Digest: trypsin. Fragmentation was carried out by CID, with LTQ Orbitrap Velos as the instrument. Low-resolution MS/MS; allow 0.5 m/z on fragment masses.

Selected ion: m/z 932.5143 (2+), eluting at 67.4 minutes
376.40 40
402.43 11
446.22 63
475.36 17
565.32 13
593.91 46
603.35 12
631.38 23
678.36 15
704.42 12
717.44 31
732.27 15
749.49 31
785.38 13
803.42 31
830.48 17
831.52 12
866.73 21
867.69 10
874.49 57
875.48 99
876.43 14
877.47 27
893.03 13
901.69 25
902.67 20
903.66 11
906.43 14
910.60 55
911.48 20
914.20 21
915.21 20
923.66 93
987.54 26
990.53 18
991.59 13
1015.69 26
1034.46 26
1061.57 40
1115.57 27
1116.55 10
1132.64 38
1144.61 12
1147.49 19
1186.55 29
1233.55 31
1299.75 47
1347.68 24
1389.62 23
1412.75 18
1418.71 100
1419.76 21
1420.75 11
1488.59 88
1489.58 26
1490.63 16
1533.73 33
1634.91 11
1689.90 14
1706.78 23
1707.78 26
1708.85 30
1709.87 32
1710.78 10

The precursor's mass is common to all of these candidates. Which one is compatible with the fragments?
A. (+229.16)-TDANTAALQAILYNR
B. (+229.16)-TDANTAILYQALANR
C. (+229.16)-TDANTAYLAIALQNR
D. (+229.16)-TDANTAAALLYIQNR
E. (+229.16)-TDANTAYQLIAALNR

It is A, (+229.16)-TDANTAALQAILYNR.

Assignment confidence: 99%
Fragment matches: 565.32 -> y4, 678.36 -> y5, 749.49 -> y6, 877.47 -> y7, 990.53 -> y8, 1061.57 -> y9, 1132.64 -> y10, 1233.55 -> y11, 1347.68 -> y12, 1418.71 -> y13, 1533.73 -> y14, 446.22 -> b2, 631.38 -> b4, 732.27 -> b5, 803.42 -> b6, 874.49 -> b7, 987.54 -> b8, 1115.57 -> b9, 1186.55 -> b10, 1299.75 -> b11, 1412.75 -> b12, 1689.90 -> b14, 785.38 -> b6-H2O, 603.35 -> a4, 704.42 -> a5, 923.66 -> prec-H2O++, 991.59 -> y8 M+1, 1116.55 -> b9 M+1, 1419.76 -> y13 M+1